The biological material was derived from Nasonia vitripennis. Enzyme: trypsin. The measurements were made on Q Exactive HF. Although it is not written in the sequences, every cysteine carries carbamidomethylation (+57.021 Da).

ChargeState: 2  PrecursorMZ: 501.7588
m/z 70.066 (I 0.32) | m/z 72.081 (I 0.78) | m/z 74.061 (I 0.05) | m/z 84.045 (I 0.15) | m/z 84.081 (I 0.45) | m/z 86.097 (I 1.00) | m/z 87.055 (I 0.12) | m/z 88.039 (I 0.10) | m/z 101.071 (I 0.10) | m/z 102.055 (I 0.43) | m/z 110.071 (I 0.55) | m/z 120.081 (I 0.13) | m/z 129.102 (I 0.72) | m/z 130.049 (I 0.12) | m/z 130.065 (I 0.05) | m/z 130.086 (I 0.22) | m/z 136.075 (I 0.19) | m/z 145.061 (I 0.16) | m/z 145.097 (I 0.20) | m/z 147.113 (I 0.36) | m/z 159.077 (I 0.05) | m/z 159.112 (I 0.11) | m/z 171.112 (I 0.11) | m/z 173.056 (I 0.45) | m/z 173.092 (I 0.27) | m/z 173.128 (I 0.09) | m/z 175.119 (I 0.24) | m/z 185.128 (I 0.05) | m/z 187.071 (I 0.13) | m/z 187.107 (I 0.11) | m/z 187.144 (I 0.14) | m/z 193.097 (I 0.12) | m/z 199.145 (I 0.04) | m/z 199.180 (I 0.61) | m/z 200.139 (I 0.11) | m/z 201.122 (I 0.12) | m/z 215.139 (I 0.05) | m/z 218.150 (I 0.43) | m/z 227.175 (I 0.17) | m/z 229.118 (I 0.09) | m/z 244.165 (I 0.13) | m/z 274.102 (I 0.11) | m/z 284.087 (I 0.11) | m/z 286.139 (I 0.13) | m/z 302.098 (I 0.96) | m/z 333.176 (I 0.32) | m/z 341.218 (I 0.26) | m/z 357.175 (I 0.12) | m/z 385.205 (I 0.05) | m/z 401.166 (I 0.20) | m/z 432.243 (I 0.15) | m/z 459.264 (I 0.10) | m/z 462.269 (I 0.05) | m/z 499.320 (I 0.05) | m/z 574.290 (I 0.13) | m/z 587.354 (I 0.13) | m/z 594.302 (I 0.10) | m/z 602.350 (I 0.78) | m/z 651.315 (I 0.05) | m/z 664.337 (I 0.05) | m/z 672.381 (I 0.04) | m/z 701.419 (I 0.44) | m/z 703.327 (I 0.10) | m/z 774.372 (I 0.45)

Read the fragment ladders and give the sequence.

The precursor m/z of 501.7588 at charge 2+ translates to a neutral mass of 1001.503 Da.

y series, reading in from the C-terminus, initial value water plus a proton (19.018):
y1 147.113: +128.095 = K
y2 218.150: +71.037 = A
y3 333.176: +115.026 = D
y4 432.243: +99.067 = V
y6 602.350: +170.107 = possibly A + V, or G + L/I (order not shown)
y7 701.419: +99.069 = V
MH+ - last y ion: 301.09 = possibly D + W (order not shown)

Take a proton (1.007) as the start and read the b series from the N-terminus:
b2 173.056: +172.049 = possibly D + G (order not shown)
b3 302.098: +129.042 = E
b4 401.166: +99.068 = V

Combined: [172.049]EV[170.107]VDAK. These steps give only the mass of each gap.

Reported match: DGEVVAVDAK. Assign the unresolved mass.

172.049 = DG (calculated 172.048)
170.107 = VA (calculated 170.106)
Its calculated mass is 1001.503 Da, and the precursor gives 1001.503.

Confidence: confident
Matched peaks: 147.113 (y1), 218.150 (y2), 333.176 (y3), 432.243 (y4), 602.350 (y6), 701.419 (y7), 173.056 (b2), 302.098 (b3), 401.166 (b4), 129.102 (y1-H2O), 130.086 (y1-NH3), 200.139 (y2-H2O), 201.122 (y2-NH3), 284.087 (b3-H2O), 88.039 (a1), 145.061 (a2), 274.102 (a3), 286.139 (internal GEV), 357.175 (internal AVDA), 385.205 (internal GEVV), 72.081 (Imm-V), 84.045 (Imm-E-H2O), 84.081 (Imm-K-NH3), 102.055 (Imm-E)